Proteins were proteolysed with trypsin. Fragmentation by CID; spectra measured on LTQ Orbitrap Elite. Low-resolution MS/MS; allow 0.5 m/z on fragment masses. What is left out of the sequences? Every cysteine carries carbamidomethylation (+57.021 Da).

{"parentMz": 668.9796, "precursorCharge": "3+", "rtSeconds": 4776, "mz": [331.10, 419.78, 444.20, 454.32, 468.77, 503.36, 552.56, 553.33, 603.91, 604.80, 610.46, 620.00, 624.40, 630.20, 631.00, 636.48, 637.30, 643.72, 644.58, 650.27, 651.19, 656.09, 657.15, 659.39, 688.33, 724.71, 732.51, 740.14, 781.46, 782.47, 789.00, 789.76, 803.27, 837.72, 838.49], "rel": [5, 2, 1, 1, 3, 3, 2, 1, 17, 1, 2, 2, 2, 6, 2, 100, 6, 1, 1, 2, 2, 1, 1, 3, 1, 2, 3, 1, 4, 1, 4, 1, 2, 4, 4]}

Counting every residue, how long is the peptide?
Peptide length = 16 residues.

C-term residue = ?
Lysine, i.e. K.

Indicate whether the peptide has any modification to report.
Yes, it has phosphorylation on S2 and phosphorylation on S8.

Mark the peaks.
y3+ (331.10) | b7++ (468.77) | b8-H3PO4++ (503.36) | precursor-H3PO4+++ (636.48) | b10++ (659.39) | b12-H3PO4++ (732.51) | b12++ (781.46) | b13-H3PO4++ (789.00) | b7-H3PO4+ (838.49)

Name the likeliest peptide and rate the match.
RS(ph)LDRLDS(ph)VDMLLPSK (0.99)

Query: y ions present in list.
y3.

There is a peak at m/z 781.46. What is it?
m/z 781.46 is identified as b12++, representing the first 12 residues (RSLDRLDSVDML), charge 2+.

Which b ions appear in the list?
b7, b10 and b12.

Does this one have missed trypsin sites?
2, after R1 and R5.